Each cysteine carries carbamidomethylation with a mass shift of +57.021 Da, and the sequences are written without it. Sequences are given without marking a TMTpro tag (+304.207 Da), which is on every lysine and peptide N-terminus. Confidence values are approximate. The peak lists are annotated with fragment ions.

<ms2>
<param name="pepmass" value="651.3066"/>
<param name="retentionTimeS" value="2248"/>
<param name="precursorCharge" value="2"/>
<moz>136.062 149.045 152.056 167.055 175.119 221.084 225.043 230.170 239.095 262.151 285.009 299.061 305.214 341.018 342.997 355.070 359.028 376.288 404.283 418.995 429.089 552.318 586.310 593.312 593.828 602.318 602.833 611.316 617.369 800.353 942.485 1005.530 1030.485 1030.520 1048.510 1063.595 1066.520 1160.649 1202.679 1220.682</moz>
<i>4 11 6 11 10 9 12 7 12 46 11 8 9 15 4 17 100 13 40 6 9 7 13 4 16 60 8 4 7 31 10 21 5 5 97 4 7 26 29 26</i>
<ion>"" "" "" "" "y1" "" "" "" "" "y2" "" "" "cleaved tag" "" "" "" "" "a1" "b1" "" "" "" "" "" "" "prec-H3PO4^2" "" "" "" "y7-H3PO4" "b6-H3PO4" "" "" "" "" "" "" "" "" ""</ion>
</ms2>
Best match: VPS[Phospho]QEDSR (confidence 0.90)
Intensity explained: 30%; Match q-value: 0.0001; Protein's organism: Mus musculus; Neutral mass: 1300.599 Da; Residues whose order the peaks leave open: P2-D6

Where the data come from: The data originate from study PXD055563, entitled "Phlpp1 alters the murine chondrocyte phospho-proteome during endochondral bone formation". Sample organism: Mus musculus. Sample conditions: material: chondrocytes; extract: phosphopeptide enriched (Fe-NTA); fraction: 05. Digestion was done with trypsin. Run on Orbitrap Fusion Lumos.